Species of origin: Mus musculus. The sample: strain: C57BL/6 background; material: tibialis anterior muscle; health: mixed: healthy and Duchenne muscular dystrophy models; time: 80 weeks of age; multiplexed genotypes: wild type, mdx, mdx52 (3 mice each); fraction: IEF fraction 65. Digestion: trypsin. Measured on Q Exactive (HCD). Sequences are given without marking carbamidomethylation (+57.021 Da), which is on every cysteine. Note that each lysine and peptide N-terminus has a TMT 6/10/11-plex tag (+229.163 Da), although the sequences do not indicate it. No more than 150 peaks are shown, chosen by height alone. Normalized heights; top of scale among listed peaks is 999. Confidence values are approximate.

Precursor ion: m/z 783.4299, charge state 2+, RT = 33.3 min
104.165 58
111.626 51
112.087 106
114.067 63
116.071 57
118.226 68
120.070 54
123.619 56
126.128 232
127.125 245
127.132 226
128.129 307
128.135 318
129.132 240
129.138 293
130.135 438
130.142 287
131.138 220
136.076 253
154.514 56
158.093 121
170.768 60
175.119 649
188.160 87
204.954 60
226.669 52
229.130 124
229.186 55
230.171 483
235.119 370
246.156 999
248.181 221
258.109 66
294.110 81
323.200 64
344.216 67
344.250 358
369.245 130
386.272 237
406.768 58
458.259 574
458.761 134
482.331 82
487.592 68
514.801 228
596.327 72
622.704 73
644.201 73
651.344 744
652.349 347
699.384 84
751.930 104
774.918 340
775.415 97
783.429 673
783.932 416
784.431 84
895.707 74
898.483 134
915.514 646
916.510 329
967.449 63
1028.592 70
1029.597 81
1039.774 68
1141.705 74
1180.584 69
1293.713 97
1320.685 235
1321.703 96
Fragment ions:
| m/z | ion |
|---|---|
| 175.119 | y(1) |
| 246.156 | y(2) |
| 651.344 | y(5) |
| 1180.584 | y(10) |
| 386.272 | b(1) |
| 915.514 | b(6) |
| 458.259 | b(6)^2 |
| 1028.592 | b(7) |
| 514.801 | b(7)^2 |
| 596.327 | b(8)^2 |
| 158.093 | y(1)-NH3 |
| 229.130 | y(2)-NH3 |
| 482.331 | b(2)-NH3 |
| 898.483 | b(6)-NH3 |
| 774.918 | precursor-NH3^2 |
| 783.429 | precursor^2 |
| 112.087 | imm. R-NH3 |
| 136.076 | imm. Y |
| 230.171 | whole tag |
| 126.128 | tag reporter |
| 127.125 | tag reporter |
| 127.132 | tag reporter |
| 128.129 | tag reporter |
| 128.135 | tag reporter |
| 129.132 | tag reporter |
| 129.138 | tag reporter |
| 130.135 | tag reporter |
| 130.142 | tag reporter |
| 131.138 | tag reporter |
| 458.761 | b(6)^2 M+1 |
| 652.349 | y(5) M+1 |
| 775.415 | precursor-NH3^2 M+1 |
| 783.932 | precursor^2 M+1 |
| 784.431 | precursor^2 M+2 |
| 916.510 | b(6) M+1 |
| 1029.597 | b(7) M+1 |
Proposed peptide: RLTAEDLYEAR
Posterior probability: 99%
Competing matches: nothing close
Monoisotopic mass: 1564.8412 Da; Precursor mass error: +2.6 ppm; Bonds covered: 6 of 10; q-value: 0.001; Protein: Plectin (Plec, Q9QXS1); Taxon: Mus musculus; Observed mass: 1564.845 Da